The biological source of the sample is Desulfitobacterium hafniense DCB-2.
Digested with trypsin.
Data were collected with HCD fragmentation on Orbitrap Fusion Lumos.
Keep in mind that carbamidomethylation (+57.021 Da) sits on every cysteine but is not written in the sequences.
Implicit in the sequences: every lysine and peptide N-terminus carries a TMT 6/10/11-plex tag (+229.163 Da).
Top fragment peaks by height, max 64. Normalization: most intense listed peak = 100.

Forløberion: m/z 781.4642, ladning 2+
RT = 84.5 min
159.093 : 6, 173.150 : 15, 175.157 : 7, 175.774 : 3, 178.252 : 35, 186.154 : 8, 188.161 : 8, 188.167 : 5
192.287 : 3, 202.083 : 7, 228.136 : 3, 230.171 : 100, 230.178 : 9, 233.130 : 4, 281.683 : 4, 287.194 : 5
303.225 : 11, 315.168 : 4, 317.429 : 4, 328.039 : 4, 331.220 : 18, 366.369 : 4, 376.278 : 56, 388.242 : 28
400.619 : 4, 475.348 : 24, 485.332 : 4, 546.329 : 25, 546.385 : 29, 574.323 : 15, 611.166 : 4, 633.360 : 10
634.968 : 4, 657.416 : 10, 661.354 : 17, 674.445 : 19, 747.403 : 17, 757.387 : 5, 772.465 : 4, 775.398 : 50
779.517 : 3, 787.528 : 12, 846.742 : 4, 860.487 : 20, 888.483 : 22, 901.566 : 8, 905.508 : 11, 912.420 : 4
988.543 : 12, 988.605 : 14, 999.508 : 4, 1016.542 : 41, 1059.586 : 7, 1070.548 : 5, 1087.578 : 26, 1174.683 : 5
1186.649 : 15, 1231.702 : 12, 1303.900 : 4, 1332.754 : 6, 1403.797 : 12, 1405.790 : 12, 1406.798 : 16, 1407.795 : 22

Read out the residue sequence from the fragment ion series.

The precursor sits at m/z 781.4642 with charge 2+, so the neutral mass is 1560.914 Da.

The y ladder begins at 19.018 (water plus a proton) and is read from the C-terminus:
y1 376.278: +357.260 = K(+229.16)
y2 475.348: +99.070 = V
y3 546.385: +71.037 = A
y4 674.445: +128.060 = Q
y5 787.528: +113.083 = L/I
y6 901.566: +114.038 = N
y7 988.605: +87.039 = S
y8 1174.683: +186.078 = W
y9 1231.702: +57.019 = G
From the last y ion to the intact peptide (MH+): 330.22 = T with the terminal +229.16

b ladder from the N-terminus, baseline proton = 1.007:
b1 331.220: +330.213 = T with the terminal +229.16
b2 388.242: +57.022 = G
b3 574.323: +186.081 = W
b4 661.354: +87.031 = S
b5 775.398: +114.044 = N
b6 888.483: +113.085 = L/I
b7 1016.542: +128.059 = Q
b8 1087.578: +71.036 = A
b9 1186.649: +99.071 = V
Subtracting water and the last b ion from MH+: 357.26 = K(+229.16)

The assignment is TGWSNLQAVK, and calculation gives its mass as 1560.903 Da. The masses do not tell L from I, so that choice is not read from the ladders.

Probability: 99%
Interpreted peaks: 230.171: tag ion; 376.278: y1+; 775.398: b5+; 1016.542: b7+; 546.385: y3+; 388.242: b2+; 1087.578: b8+; 546.329: a3+; 475.348: y2+; 888.483: b6+; 860.487: a6+; 674.445: y4+; 331.220: b1+; 661.354: b4+; 747.403: a5+; 1186.649: b9+; 574.323: b3+; 988.605: y7+; 1231.702: y9+; 787.528: y5+; 988.543: a7+; 303.225: a1+; 633.360: a4+; 657.416: y4-NH3+; 901.566: y6+; 202.083: int SN; 1059.586: a8+; 159.093: W immonium; 757.387: b5-H2O+; 1174.683: y8+; 1070.548: b8-NH3+; 315.168: int SNL; 772.465: precursor-H2O++; 999.508: b7-NH3+; 228.136: int NL